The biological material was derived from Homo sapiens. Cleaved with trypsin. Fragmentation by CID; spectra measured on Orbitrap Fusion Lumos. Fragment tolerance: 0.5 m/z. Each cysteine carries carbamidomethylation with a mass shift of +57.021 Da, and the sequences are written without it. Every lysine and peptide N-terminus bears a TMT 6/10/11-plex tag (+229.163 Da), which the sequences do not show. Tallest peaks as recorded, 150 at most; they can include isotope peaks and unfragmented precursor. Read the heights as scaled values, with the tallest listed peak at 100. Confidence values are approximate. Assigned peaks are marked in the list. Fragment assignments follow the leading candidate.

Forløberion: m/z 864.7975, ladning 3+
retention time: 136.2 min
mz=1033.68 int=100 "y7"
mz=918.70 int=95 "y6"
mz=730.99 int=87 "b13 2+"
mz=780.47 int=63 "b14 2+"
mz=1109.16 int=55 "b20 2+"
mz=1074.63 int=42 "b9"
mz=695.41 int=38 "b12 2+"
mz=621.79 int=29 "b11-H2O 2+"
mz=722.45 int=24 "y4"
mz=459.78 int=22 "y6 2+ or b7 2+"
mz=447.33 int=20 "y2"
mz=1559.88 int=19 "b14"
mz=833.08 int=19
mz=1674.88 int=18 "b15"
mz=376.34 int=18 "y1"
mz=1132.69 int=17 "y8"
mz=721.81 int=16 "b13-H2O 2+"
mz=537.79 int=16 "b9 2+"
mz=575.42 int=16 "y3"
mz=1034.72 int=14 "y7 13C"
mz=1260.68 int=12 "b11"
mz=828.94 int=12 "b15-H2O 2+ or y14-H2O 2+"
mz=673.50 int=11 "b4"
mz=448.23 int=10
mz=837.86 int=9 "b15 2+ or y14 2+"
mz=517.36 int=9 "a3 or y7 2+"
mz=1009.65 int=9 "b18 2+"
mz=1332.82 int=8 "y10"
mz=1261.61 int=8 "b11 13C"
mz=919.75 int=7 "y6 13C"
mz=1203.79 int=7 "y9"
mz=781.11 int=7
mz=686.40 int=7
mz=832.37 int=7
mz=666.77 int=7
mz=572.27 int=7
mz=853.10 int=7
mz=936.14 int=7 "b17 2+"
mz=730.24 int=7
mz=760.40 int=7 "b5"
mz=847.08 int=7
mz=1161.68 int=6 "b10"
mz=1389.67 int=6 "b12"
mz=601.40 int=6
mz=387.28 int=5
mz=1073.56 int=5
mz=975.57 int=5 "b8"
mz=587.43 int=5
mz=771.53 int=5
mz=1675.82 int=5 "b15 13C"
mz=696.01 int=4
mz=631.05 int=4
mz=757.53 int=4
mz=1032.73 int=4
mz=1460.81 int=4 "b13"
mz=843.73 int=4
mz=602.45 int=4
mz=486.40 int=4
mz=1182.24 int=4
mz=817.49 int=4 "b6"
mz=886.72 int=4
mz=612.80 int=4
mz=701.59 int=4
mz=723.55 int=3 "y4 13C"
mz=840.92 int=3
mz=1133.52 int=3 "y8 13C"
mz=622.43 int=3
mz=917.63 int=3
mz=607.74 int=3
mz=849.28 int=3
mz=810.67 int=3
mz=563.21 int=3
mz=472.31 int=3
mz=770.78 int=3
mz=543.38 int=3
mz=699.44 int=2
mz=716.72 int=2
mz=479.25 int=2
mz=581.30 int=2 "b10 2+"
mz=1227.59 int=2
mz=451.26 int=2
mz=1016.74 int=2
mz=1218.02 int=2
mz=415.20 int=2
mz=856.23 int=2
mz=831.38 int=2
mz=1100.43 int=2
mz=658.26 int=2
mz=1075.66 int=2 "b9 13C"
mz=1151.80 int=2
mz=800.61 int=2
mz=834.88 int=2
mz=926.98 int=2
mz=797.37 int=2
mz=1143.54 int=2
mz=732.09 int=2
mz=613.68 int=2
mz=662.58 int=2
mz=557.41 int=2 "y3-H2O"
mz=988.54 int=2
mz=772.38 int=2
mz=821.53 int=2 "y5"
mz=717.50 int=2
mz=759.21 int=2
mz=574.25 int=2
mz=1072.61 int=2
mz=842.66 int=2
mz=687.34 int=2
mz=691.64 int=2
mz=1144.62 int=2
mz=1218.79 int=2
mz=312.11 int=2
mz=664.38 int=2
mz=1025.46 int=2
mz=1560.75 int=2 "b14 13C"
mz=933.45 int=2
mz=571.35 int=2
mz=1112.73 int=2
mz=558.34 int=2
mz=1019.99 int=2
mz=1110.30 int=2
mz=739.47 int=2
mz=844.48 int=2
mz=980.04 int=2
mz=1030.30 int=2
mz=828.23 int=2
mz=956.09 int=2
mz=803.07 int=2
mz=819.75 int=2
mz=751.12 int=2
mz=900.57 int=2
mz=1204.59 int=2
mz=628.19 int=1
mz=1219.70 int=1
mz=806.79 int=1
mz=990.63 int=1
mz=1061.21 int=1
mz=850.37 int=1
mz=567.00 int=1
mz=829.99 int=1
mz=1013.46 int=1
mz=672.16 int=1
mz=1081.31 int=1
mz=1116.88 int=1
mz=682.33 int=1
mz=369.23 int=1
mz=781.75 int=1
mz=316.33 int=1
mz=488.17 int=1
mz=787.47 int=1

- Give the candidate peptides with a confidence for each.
  AM[+15.9949]PQSGTGVSVEAVDPVFQAK
Probability correct: 99%